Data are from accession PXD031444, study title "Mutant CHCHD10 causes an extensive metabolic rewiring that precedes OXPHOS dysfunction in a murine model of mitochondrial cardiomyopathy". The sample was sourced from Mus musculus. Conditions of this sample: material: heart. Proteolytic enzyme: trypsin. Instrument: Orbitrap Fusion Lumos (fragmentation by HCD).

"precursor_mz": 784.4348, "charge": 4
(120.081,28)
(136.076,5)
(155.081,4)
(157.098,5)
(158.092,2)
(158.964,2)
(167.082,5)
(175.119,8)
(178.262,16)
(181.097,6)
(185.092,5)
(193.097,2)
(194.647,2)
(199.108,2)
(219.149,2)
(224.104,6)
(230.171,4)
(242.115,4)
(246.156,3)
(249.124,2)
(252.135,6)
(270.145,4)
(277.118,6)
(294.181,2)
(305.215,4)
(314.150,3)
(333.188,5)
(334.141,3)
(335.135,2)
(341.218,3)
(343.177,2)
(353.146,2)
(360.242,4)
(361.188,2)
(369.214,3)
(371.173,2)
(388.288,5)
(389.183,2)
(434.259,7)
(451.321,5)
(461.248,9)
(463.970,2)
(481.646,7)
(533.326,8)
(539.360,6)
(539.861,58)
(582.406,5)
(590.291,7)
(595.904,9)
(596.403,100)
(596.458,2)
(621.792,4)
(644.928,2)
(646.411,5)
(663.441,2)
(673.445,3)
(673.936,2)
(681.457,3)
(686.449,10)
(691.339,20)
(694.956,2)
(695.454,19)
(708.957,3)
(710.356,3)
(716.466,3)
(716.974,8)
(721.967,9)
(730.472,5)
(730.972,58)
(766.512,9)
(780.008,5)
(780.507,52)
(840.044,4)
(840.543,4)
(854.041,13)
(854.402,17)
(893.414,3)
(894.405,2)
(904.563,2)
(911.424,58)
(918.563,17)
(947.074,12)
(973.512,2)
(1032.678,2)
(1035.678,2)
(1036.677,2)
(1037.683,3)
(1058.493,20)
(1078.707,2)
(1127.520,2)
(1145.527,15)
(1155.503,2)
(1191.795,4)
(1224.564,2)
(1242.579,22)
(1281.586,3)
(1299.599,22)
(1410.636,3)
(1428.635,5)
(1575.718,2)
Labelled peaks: {"y1": 175.119, "y2": 246.156, "y3": 333.188, "y4": 461.248, "y5": 590.291, "y6": 691.339, "y7": 854.402, "y8": 911.424, "y9": 1058.493, "y10": 1145.527, "y11": 1242.579, "y11++": 621.792, "y12": 1299.599, "y13": 1428.635, "y14": 1575.718, "b1": 434.259, "b2": 533.326, "b3": 646.411, "b4": 1078.707, "b4++": 539.861, "b5": 1191.795, "b5++": 596.403, "b6++": 644.928, "b7++": 695.454, "b8++": 730.972, "b9++": 780.507, "b10++": 854.041, "b11++": 918.563, "b12++": 947.074, "y1-NH3": 158.092, "y8-H2O": 893.414, "y8-NH3": 894.405, "y10-H2O": 1127.520, "y11-H2O": 1224.564, "y12-H2O": 1281.586, "y13-H2O": 1410.636, "b7-H2O++": 686.449, "b8-H2O++": 721.967, "internal GP": 155.081, "internal PS-CO": 157.098, "internal PS-H2O": 167.082, "internal PT-H2O": 181.097, "internal PS": 185.092, "internal PT": 199.108, "internal GPS-H2O": 224.104, "internal GPS": 242.115, "internal FE-CO": 249.124, "internal PTA-H2O": 252.135, "internal PTA": 270.145, "internal FE": 277.118, "internal FEG": 334.141, "internal PTAV": 369.214, "internal GPSF": 389.183, "imm(F)": 120.081, "imm(Y)": 136.076, "whole tag": 305.215}
Candidates:
1. [+304.2071]-EVLK[+304.2071]LPTAVFEGPSFGYTEQSAR (99%)
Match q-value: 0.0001
Protein: Dystrobrevin alpha (Dtna, Q9D2N4)